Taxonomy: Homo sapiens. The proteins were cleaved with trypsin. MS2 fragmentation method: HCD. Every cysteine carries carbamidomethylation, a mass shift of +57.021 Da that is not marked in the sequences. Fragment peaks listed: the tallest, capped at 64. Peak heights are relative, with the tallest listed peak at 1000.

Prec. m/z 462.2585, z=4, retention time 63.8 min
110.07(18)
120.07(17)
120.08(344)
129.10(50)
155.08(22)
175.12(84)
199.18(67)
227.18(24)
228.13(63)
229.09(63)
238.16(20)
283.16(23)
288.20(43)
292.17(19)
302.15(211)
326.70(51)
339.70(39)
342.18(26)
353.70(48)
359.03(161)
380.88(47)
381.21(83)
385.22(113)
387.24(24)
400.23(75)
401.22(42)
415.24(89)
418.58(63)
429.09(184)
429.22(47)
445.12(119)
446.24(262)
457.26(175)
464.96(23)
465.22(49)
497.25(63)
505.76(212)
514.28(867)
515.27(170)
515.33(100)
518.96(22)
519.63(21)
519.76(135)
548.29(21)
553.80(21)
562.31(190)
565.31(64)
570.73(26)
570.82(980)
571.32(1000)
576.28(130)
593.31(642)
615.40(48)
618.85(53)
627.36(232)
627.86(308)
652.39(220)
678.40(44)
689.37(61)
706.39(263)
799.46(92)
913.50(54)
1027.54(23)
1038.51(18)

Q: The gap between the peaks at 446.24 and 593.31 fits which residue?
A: The gap equals 147.07 and corresponds to phenylalanine (F), which has a residue mass of 147.07.

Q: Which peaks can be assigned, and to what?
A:
* 571.32 = y9^2+i
* 570.82 = y9^2
* 514.28 = y8^2
* 593.31 = b5
* 120.08 = immonium F
* 627.86 = y10^2+i
* 706.39 = b6
* 446.24 = b4
* 627.36 = y10^2
* 652.39 = y5
* 505.76 = y8-NH3^2
* 302.15 = internal-PGF
* 562.31 = y9-NH3^2
* 457.26 = y7^2
* 576.28 = b5-NH3
* 515.33 = y4
* 799.46 = y6
* 415.24 = internal-PGFL
* 175.12 = y1
* 400.23 = y6^2
* 199.18 = internal-LL-CO
* 565.31 = a5
* 418.58 = y10^3
* 229.09 = internal-NN
* 228.13 = internal-LN
* 689.37 = b6-NH3
* 913.50 = y7
* 618.85 = y10-NH3^2
* 326.70 = y5^2
* 465.22 = internal-YPGF
* 353.70 = b6^2
* 380.88 = y9^3
* 429.22 = b4-NH3
* 678.40 = a6
* 288.20 = y2
* 342.18 = internal-LNN
* 227.18 = internal-LL
* 1027.54 = y8
* 155.08 = internal-PG
* 518.96 = y13^3
* 292.17 = b2
* 110.07 = immonium H

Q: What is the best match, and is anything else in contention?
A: KYPGFLLNNFHNLLR [99%]

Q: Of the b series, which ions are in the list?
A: b2, b4, b5 and b6.

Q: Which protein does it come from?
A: Short transient receptor potential channel 4-associated protein (TRPC4AP, Q8TEL6), residues 720 to 734.